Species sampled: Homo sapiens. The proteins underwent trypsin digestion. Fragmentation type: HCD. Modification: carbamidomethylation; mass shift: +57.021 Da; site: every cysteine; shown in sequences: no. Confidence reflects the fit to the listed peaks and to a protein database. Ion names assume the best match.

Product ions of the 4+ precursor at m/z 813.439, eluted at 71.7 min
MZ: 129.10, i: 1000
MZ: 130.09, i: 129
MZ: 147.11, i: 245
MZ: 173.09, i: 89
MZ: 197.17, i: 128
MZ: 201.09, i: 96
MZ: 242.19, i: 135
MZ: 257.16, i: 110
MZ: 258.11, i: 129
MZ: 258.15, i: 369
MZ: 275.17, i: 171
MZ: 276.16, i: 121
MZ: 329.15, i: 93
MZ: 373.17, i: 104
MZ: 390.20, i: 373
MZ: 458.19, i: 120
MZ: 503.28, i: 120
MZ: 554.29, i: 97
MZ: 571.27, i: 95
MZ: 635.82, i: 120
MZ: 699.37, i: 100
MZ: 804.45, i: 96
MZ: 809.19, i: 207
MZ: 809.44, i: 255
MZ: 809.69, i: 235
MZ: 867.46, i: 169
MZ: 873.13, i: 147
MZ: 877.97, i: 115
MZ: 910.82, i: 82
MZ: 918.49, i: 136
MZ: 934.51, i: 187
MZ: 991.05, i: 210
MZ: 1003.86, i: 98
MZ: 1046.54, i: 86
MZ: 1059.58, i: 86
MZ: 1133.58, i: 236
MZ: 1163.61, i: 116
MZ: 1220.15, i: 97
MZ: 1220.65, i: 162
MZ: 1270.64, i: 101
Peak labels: 147.11 is y1+ +K; 275.17 is y2+ +Q; 390.20 is y3+ +N[Deamidated]; 503.28 is y4+ +I; 804.45 is y7+ +TSL; 918.49 is y8+ +N; 1046.54 is y9+ +Q; 1133.58 is y10+ +S; 1270.64 is y11+ +H; 635.82 is y11++; 1163.61 is y20++; 1220.15 is y21++ +I; 1003.86 is y26+++; 242.19 is b2+ +KL; 699.37 is b6+; 877.97 is b15++; 934.51 is b16++ +L; 991.05 is b17++ +L; 1059.58 is b18++ +H; 129.10 is y1-H2O+; 130.09 is y1-NH3+; 257.16 is y2-H2O+; 258.15 is y2-NH3+; 373.17 is y3-NH3+; 809.19 is p-NH3++++; 173.09 is internal AE-CO; 201.09 is internal AE; 258.11 is internal EQ; 329.15 is internal AEQ; 458.19 is internal AEQE; 809.44 is p-NH3++++ 13C; 809.69 is p-NH3++++ 13C2; 1220.65 is y21++ 13C
Interpretation: KLAEQELIETSERVQLLHSQNTSLIN[Deamidated]QK (prob. 95%)
Theoretical neutral mass: 3249.7205 Da
Explained intensity: 88%
Cleavages seen: 15 of 27
Observed mass: 3249.727 Da
Order taken from the database: K1-L2, A3-E6, E9-Q15, T22-L24